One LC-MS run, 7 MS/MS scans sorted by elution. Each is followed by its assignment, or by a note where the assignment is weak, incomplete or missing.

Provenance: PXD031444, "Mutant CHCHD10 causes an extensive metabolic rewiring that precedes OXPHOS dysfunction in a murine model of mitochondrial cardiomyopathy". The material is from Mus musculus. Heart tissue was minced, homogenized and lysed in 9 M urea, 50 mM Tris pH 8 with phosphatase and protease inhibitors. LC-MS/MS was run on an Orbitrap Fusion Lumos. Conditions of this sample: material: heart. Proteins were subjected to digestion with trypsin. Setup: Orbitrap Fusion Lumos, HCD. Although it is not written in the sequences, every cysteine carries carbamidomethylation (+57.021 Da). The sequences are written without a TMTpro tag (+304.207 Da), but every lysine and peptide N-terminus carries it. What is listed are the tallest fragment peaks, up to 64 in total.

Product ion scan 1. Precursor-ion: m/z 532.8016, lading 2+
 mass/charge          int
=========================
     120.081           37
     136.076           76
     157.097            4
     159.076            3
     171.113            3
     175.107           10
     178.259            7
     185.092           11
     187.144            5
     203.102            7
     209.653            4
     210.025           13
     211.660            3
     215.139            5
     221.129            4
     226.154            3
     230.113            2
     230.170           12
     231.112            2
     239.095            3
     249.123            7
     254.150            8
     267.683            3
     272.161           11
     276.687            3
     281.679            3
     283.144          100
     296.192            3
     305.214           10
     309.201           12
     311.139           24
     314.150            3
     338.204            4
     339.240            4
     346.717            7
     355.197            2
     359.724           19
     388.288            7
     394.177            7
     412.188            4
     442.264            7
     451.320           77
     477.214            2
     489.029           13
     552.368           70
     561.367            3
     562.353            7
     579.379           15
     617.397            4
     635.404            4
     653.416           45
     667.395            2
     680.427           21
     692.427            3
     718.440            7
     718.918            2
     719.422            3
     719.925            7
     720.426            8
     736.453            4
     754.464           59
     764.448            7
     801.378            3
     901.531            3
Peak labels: no ion series assigned
Candidate: unknown

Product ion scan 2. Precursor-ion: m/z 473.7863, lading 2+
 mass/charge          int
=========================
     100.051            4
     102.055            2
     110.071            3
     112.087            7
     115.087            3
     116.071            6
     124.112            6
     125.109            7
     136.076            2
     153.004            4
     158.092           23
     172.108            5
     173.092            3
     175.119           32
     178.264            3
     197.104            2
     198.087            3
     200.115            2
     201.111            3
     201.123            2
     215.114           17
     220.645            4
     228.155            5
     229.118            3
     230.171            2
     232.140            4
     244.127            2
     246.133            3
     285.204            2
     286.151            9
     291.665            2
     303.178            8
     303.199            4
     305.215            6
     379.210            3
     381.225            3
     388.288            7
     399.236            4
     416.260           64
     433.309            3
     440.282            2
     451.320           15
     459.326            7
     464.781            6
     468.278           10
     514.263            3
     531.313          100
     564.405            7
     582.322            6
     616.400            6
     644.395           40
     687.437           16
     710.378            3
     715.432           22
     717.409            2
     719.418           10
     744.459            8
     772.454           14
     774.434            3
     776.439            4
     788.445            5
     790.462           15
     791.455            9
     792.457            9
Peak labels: no ion series assigned
Candidate: none found

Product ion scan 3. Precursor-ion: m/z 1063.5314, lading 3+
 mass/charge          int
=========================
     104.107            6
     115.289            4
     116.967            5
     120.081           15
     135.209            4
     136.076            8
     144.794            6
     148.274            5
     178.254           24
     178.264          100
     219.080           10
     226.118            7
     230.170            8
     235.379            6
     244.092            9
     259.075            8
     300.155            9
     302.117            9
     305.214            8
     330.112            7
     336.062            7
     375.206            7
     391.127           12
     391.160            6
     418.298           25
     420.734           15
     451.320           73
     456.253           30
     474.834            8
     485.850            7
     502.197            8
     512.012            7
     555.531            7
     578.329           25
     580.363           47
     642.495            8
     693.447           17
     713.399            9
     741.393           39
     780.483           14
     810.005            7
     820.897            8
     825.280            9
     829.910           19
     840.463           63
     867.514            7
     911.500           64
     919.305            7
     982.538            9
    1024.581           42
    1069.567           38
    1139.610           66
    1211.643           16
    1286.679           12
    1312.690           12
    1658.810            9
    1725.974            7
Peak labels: no ion series assigned
Candidate: no reliable match

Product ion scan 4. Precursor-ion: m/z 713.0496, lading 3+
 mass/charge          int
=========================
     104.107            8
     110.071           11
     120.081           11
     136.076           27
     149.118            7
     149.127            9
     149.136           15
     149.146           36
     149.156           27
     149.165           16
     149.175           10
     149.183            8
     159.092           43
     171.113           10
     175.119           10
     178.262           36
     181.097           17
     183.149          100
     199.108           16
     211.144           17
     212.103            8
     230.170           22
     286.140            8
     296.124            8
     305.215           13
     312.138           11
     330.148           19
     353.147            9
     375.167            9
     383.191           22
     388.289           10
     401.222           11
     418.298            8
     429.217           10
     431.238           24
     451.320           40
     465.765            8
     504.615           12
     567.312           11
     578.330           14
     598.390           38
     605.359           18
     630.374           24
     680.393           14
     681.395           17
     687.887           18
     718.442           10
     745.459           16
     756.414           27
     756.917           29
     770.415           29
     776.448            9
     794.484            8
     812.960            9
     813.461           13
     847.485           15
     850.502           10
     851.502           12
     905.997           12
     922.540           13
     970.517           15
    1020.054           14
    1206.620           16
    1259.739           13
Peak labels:
120.08	immonium F
159.09	immonium W
305.22	whole tag
451.32	y1
598.39	y2
605.36	b3
718.44	b4
745.46	y3
847.49	b5
1206.62	b8
Candidate: VNSLETEEWFFK, 0.80

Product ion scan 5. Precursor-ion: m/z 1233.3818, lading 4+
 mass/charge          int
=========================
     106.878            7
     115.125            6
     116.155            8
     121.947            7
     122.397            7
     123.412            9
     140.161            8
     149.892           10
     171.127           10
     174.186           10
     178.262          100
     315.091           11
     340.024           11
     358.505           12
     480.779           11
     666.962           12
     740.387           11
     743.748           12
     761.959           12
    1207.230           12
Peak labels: no ion series assigned
Candidate: unknown

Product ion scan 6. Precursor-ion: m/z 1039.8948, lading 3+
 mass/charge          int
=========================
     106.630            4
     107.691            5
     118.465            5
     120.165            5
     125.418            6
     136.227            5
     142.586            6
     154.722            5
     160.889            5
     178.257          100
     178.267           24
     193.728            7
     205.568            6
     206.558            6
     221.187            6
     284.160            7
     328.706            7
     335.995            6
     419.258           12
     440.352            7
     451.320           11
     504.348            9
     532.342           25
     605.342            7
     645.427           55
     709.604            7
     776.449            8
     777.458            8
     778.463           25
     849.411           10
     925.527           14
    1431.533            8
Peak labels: no ion series assigned
Candidate: unassigned

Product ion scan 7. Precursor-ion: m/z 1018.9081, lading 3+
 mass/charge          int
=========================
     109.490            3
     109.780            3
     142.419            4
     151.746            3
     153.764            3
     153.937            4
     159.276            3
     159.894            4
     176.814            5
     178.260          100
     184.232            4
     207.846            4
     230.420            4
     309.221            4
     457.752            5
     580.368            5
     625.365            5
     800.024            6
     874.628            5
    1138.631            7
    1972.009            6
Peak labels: no ion series assigned
Candidate: not identified